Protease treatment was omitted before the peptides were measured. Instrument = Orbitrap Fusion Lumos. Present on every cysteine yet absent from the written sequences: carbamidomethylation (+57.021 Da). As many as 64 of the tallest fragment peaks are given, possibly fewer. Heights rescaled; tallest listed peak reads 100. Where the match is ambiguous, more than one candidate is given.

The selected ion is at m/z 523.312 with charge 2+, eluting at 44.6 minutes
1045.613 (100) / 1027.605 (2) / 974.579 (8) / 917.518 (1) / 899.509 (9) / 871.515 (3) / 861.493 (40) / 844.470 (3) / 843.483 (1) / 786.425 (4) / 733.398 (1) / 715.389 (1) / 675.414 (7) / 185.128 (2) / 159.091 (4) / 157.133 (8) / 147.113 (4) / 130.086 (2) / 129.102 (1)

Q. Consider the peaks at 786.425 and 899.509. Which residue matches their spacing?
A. The distance between the peaks is 113.084, which fits the residue mass of leucine or isoleucine (L/I), 113.084.

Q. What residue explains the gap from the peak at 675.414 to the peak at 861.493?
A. Here the gap is 186.079, a match for tryptophan (W) with its residue mass of 186.079.

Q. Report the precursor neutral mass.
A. Take the m/z, subtract 1.00728, multiply what remains by 2, and you get 1044.609 Da.

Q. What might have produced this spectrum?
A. ALWGRTTLK (0.99)

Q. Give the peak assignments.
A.
precursor	1045.61
y7	861.49
b8	899.51
y8	974.58
a2	157.13
y6	675.41
b7	786.43
y1	147.11
imm W	159.09
y7-NH3	844.47
a8	871.52
b2	185.13
y1-NH3	130.09
y1-H2O	129.10
y7-H2O	843.48

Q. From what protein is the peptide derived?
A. Small ribosomal subunit protein mS29 (DAP3, P51398), residues 267 to 275.

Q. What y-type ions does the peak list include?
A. y1, y6, y7 and y8.

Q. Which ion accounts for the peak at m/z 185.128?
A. m/z 185.128 is identified as b2, representing the first 2 residues (AL), charge 1+.